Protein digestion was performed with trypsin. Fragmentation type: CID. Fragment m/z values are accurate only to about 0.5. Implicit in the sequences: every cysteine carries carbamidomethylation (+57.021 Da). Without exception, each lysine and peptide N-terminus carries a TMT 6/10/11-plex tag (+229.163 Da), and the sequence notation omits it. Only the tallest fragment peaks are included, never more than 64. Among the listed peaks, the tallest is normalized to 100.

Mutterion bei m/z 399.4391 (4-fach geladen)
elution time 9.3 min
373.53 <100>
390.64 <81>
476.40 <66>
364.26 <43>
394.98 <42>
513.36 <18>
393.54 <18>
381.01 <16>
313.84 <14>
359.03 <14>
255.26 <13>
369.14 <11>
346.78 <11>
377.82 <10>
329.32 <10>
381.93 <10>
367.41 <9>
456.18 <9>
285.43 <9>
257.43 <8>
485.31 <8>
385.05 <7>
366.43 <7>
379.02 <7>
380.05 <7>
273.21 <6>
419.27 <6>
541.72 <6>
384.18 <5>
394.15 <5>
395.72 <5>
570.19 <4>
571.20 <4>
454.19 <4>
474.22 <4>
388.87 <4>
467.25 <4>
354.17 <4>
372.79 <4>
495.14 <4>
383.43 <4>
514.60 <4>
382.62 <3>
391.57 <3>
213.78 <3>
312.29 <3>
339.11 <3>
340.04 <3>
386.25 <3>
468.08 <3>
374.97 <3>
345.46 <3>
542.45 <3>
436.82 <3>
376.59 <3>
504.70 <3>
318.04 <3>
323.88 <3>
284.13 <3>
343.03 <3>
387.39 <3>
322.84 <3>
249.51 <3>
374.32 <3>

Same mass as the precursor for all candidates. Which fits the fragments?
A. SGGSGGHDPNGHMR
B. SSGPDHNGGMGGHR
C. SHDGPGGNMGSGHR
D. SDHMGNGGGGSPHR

The answer is C. Ion types: b and y; matched: 4 for A, 7 for B, 22 for C and 8 for D.

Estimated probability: 99%
Fragment matches: b6(2+) 390.64 | b8(2+) 476.40 | prec-H2O(4+) 394.98 | y5 513.36 | b4(2+) 313.84 | y3 369.14 | y4 456.18 | b3(2+) or y9-H2O(3+) 285.43 | b2 454.19